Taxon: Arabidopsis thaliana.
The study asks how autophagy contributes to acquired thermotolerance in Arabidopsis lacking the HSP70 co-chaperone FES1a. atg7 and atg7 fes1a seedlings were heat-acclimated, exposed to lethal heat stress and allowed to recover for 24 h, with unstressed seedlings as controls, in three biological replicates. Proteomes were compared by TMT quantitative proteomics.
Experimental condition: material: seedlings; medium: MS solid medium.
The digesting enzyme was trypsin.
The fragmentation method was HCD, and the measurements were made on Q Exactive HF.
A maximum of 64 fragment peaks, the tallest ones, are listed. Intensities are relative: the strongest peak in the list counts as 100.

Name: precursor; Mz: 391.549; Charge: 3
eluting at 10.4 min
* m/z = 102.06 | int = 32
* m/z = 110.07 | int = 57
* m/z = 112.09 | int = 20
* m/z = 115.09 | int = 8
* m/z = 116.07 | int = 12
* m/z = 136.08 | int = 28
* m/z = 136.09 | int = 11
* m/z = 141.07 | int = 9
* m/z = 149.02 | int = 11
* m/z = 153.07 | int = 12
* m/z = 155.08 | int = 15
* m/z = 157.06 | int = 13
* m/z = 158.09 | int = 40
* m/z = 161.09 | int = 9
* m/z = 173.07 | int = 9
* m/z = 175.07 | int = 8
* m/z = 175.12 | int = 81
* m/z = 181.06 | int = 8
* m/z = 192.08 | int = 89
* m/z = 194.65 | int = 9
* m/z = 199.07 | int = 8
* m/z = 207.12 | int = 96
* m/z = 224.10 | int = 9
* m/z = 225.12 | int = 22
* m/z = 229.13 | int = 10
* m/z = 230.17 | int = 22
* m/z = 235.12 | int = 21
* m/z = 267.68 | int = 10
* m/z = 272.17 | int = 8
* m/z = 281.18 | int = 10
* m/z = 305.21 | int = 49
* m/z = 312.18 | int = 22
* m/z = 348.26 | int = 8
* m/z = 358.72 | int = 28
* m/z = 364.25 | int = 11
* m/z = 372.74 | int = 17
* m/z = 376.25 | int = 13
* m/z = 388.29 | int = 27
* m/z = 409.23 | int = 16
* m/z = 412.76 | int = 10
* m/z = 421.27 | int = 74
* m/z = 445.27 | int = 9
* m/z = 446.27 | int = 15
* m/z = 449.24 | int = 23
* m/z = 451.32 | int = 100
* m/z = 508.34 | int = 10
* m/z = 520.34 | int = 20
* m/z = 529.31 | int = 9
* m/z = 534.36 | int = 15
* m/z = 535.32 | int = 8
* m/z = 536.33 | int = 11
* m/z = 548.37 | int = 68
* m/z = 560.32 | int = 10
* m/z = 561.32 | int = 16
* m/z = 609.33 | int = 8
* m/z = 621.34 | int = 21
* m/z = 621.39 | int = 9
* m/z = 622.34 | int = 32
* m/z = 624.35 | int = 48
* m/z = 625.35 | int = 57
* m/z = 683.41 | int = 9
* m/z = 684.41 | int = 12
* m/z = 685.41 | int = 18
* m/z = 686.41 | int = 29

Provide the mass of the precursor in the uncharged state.
It comes to 1171.625 Da, via (m/z − 1.00728) × 3.

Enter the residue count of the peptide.
It has 7 residues.

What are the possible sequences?
[+42.0106]-SSDPHRK[+304.2071]
Assignment confidence: very likely, 95%
Lower-ranked matches: none

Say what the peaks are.
y1+ 451.32 | y4++ 421.27 | Imm-H 110.07 | tag ion 305.21 | a1+ 102.06 | Imm-R-NH3 112.09 | y3++ 372.74 | y4+++ 281.18 | y4-NH3++ 412.76 | b2-H2O+ 199.07